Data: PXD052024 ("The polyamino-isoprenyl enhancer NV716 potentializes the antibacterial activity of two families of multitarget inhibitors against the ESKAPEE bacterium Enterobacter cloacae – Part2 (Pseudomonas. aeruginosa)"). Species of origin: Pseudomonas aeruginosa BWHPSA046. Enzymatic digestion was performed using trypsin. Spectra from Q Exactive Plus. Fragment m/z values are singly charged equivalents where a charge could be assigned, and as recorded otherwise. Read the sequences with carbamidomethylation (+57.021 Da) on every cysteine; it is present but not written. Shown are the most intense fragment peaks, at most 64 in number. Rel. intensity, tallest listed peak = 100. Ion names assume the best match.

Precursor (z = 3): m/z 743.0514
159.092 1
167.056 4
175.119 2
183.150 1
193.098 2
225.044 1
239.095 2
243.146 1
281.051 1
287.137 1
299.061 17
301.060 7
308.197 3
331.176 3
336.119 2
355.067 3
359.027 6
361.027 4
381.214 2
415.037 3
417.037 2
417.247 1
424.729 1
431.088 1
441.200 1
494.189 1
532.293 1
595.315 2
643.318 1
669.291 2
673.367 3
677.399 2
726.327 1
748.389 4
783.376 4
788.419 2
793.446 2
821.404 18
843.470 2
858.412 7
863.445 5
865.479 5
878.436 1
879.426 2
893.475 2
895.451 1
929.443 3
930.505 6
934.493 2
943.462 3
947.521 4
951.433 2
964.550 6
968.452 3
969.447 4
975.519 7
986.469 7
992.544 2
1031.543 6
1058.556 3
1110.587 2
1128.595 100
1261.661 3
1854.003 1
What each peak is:
| m/z | ion |
|---|---|
| 381.214 | y3 +FSK |
| 595.315 | y5 +VD |
| 821.404 | y7 +PE |
| 934.493 | y8 +I |
| 1031.543 | y9 +P |
| 1128.595 | y10 +P |
| 243.146 | b2 +(+43.01)-AK |
| 643.318 | b8 |
| 858.412 | b11 +TGG |
| 929.443 | b12 +A |
| 986.469 | b13 +G |
| 1110.587 | y10-18 |
| 783.376 | b10-18 |
| 968.452 | b13-18 |
| 969.447 | b13-17 |
| 287.137 | int(GATG) |
| 308.197 | int(IPP) |
| 441.200 | int(PEVD) |
Rank 1: (+43.01)-AKSGGAGATGGAGIPPIPEVDFSK (0.20); alternatively AK(+43.01)SGGAGATGGAGIPPIPEVDFSK (0.15); alternatively something else (0.65)
The peaks do not settle the modification site.